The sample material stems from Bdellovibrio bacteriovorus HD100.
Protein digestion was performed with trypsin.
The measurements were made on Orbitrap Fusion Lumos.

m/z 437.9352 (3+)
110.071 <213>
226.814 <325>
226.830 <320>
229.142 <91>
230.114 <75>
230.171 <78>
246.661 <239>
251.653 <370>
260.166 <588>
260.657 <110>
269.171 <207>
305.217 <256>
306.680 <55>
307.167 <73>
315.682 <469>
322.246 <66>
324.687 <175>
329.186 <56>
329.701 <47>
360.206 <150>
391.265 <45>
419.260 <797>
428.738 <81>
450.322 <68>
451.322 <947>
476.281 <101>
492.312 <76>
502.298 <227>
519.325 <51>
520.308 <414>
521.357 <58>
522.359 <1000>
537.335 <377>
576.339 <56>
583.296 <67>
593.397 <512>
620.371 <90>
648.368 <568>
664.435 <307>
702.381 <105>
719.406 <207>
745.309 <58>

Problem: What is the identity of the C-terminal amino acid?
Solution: K (lysine).

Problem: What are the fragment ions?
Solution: 451.322 is y1 | 522.359 is y2 | 593.397 is y3 | 664.435 is y4 | 419.260 is b1 | 520.308 is b2 | 648.368 is b3 | 719.406 is b4 | 502.298 is b2-H2O | 702.381 is b4-NH3 | 391.265 is a1 | 492.312 is a2 | 620.371 is a3 | 230.114 is TQ internal | 305.217 is cleaved tag

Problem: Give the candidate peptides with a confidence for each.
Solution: [TMTpro]-NTQAAAK[TMTpro]
Est. probability: 0.99

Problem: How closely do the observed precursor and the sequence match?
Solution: Calculated m/z 437.9341 implies an error of +2.6 ppm.

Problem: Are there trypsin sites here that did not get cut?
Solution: The peptide contains none.

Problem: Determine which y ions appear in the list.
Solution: y1, y2, y3 and y4.